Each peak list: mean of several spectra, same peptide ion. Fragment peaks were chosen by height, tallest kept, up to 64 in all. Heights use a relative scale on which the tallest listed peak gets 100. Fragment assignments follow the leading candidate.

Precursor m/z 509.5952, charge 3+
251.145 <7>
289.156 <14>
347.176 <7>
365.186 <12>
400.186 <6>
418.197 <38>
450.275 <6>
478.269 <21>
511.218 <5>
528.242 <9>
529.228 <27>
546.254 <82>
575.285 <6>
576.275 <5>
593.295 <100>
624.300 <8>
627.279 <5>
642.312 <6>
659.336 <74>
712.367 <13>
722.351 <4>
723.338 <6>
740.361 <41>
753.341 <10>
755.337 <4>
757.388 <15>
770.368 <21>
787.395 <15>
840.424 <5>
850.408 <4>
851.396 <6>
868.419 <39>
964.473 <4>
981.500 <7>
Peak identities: 289.16 (y3); 418.20 (y4); 546.25 (y5); 659.34 (y6); 787.40 (y7); 251.15 (b2); 365.19 (b3); 478.27 (b4); 593.30 (b5); 740.36 (b6); 868.42 (b7); 981.50 (b8); 400.19 (y4-H2O); 528.24 (y5-H2O); 529.23 (y5-NH3); 642.31 (y6-NH3); 770.37 (y7-NH3); 347.18 (b3-H2O); 575.29 (b5-H2O); 722.35 (b6-H2O); 723.34 (b6-NH3); 850.41 (b7-H2O); 851.40 (b7-NH3); 964.47 (b8-NH3); 450.28 (a4); 712.37 (a6); 840.42 (a7)
Likeliest peptide: HLNLDFQLQEGGR (confidence 0.99)
Modifications: none
Chemical formula: C66H103N21O21
Calculated mass: 1525.7637 Da
Intensity explained: 92%
Bond coverage: 9 of 12

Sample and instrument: This sample is of Zea mays origin. Fragmentation | CID.